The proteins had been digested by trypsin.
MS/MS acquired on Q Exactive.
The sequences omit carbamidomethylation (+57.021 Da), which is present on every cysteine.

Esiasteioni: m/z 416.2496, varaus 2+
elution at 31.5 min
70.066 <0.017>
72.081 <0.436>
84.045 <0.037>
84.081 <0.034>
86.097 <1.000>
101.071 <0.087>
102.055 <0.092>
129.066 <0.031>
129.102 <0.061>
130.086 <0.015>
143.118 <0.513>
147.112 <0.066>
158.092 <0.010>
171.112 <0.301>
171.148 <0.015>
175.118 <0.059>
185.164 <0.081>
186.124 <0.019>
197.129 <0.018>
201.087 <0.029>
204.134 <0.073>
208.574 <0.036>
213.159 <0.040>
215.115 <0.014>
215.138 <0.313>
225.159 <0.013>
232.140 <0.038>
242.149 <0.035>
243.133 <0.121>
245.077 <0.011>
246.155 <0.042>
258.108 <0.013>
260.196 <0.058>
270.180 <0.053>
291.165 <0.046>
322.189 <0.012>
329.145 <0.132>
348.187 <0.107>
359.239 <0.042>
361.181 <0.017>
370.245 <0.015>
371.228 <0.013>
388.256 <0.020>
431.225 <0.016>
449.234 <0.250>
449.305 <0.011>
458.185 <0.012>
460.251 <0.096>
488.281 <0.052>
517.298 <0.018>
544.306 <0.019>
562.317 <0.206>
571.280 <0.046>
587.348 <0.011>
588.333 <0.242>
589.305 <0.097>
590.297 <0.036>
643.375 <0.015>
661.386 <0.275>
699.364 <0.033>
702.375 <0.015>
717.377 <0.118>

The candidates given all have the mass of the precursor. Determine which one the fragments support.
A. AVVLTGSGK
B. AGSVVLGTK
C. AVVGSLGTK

A; AVVLTGSGK. Compare the matched b and y ions: 9 for A, 2 for B and 5 for C.

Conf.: 0.99
Labelled peaks: V immonium (72.081), K-NH3 immonium (84.081), L/I immonium (86.097), y1-H2O (129.102), y1-NH3 (130.086), a2 (143.118), y1 (147.112), b2 (171.112), int(VL-CO) (185.164), y2-H2O (186.124), int(LT-H2O) (197.129), y2 (204.134), int(VL) (213.159), int(LT) (215.138), b3 (270.180), y3 (291.165), y7-H2O²⁺ (322.189), y4 (348.187), int(VLTG) (371.228), y5-H2O (431.225), y5 (449.234), y6-H2O (544.306), y6 (562.317), y7-H2O (643.375), y7 (661.386)